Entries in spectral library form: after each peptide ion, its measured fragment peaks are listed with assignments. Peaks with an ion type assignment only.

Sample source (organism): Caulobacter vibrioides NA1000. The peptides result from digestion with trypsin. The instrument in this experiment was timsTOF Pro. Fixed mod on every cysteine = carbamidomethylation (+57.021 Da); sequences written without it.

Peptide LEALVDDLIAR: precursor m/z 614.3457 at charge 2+
243.1310 26 b2
314.1708 42 b3
359.2387 4 y3
427.2557 8 b4
569.3367 3 y5-H2O
587.3510 25 y5
702.3782 68 y6
801.4454 100 y7
914.5306 40 y8
985.5651 70 y9
1114.6101 6 y10
Probability correct: 0.90

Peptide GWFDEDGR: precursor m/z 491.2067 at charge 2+
216.1131 3 a2
232.1389 4 y2
244.1068 9 b2
347.1710 3 y3
458.2006 2 y4-H2O
459.1860 2 y4-NH3
476.2087 15 y4
591.2357 48 y5
721.2750 2 y6-NH3
738.3048 100 y6
Probability correct: 0.99

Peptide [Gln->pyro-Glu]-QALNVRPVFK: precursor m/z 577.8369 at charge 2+
294.1808 1 y2
382.2077 1 a4
410.2018 1 b4
421.7505 1 y7-NH3(2+)
481.2792 2 a5
486.8027 3 y8(2+)
490.3034 2 y4
509.2761 1 b5
569.3210 4 parent-NH3(2+)
646.4008 5 y5
833.4974 1 a8
843.4893 2 b8-H2O
844.4542 1 b8-NH3
859.5059 1 y7
861.4893 9 b8
1008.5587 4 b9
1154.6661 100 parent
Probability correct: 0.99

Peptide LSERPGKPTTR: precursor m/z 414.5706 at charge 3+
370.2082 4 y7-NH3(2+)
373.1827 10 internal SER
377.2212 3 y3
433.2423 2 b8(2+)
439.2781 3 internal RPGK
457.2402 12 y4-NH3
474.2682 34 y4
486.2717 3 b4
521.2913 17 y9(2+)
555.7973 25 y10-H2O(2+)
564.8104 100 y10(2+)
640.3474 5 b6
641.3737 3 y6-H2O
659.3777 8 y6
738.4346 4 y7-H2O
756.4332 46 y7
895.5097 10 y8-NH3
912.5406 13 y8
1110.5876 43 y10-H2O
Probability correct: 0.99